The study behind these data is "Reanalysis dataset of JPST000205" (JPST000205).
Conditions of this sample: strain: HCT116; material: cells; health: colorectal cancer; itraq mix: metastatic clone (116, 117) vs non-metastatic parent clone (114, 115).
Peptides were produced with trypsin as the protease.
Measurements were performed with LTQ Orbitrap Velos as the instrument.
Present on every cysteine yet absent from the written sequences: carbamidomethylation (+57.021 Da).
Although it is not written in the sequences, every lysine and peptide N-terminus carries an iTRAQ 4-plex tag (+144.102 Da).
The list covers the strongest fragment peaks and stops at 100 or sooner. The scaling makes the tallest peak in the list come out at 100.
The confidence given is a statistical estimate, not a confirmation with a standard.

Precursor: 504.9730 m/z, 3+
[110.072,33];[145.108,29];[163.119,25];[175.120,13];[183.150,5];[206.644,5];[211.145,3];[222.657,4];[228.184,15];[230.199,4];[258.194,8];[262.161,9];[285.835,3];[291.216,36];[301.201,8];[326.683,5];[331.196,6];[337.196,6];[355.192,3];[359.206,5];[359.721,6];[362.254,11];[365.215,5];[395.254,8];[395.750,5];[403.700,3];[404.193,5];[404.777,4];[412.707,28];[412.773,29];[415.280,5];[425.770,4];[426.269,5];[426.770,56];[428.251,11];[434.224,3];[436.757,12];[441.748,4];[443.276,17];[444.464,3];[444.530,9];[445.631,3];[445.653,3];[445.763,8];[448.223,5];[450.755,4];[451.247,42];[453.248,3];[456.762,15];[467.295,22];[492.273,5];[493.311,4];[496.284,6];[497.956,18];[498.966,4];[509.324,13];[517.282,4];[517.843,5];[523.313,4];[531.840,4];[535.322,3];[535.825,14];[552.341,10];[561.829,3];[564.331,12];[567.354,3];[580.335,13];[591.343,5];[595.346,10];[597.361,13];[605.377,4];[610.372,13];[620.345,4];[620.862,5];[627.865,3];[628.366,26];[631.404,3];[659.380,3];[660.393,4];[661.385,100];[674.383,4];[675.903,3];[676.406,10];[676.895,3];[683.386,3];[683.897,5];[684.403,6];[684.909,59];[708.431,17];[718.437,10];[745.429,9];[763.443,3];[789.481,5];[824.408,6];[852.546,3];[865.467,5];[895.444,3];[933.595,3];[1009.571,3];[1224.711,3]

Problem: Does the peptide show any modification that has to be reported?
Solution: No.

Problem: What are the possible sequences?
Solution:
1) LGQHKPICK	99%

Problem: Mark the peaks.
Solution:
110.072,Imm-H
145.108,cleaved tag
183.150,int(PI-CO)
211.145,int(PI)
230.199,a1
258.194,b1
291.216,y1
331.196,y4^2
415.280,a3
426.770,b5^2
434.224,y2-NH3
443.276,b3
451.247,y2
467.295,y5^2
531.840,b7^2
535.825,y6^2
552.341,a4
564.331,y3
580.335,b4
591.343,y7-NH3^2
595.346,int(GQHK)
628.366,y8^2
661.385,y4